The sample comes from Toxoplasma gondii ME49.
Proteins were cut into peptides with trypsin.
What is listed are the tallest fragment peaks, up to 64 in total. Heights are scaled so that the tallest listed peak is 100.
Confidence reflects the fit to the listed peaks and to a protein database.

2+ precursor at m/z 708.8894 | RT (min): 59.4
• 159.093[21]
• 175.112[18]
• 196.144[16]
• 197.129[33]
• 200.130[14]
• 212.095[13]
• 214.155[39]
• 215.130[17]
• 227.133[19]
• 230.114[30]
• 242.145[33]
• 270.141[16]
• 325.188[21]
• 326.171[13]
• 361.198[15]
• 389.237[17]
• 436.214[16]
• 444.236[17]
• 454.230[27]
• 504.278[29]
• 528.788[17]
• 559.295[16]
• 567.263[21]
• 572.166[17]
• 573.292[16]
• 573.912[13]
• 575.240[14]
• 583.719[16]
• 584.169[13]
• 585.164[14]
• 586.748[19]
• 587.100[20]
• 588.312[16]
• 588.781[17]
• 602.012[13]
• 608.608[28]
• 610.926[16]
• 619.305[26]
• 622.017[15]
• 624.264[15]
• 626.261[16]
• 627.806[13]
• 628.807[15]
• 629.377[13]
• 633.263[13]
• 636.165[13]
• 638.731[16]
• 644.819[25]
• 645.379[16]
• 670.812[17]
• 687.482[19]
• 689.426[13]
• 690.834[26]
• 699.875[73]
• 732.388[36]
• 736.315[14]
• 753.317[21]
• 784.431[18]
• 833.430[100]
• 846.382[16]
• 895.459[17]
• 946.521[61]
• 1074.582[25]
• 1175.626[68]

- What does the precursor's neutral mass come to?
  M = (m/z − 1.00728) × 2 = 1415.764 Da.

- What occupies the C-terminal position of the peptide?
  Arginine (R)

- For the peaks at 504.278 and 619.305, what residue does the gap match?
  The peaks are 115.027 apart, matching aspartate (D) with residue mass 115.027.

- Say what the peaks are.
  504.278 y4, 619.305 y5, 732.388 y6, 833.430 y7, 946.521 y8, 1074.582 y9, 1175.626 y10, 588.312 y10(2+), 528.788 y9-H2O(2+), 325.188 b3-H2O, 326.171 b3-NH3, 454.230 b4-NH3, 214.155 a2, 699.875 p-H2O(2+), 230.114 internal TQ

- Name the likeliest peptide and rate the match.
  QLTQLTLDDLTR (prob. 99%)

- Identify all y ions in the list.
  y4, y5, y6, y7, y8, y9 and y10.